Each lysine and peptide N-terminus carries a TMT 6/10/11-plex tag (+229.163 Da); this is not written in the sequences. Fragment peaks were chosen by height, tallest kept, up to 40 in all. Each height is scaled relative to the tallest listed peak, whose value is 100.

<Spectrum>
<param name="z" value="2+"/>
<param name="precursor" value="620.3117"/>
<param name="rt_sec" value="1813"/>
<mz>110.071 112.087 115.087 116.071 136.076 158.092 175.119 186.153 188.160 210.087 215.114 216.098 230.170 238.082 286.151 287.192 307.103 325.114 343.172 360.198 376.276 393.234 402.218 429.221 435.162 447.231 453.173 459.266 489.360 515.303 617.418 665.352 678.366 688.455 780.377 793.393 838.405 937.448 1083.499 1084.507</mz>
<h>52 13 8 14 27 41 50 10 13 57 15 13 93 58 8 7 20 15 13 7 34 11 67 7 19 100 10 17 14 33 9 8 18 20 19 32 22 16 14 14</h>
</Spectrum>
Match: GDLYN[Deamidated]SGAGR (confident, 99%)
Chemical formula: C49[13C]4H83N14[15N]O19
Matched intensity: 57%
Bonds covered: 8 of 9
Order taken from the database: A8-G9
Peak assignments:
112.09	imm(R-NH3)
136.08	imm(Y)
158.09	y1-NH3
175.12	y1
215.11	y2-NH3
216.10	internal-SGA
230.17	cleaved tag
286.15	y3-NH3
287.19	b1
343.17	y4-NH3
360.20	y4
402.22	b2
429.22	y5-H2O
447.23	y5
515.30	b3
678.37	b4
793.39	b5
838.41	y8
937.45	b7

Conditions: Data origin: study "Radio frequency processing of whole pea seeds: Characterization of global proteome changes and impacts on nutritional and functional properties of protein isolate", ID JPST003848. Organism of origin: Lathyrus oleraceus subsp. oleraceus. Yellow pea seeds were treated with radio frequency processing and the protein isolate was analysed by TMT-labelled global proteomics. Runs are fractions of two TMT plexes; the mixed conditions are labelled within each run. Sample conditions: material: seed protein isolate. The enzyme used for digestion was trypsin. Acquisition details: instrument Q Exactive, fragmentation HCD.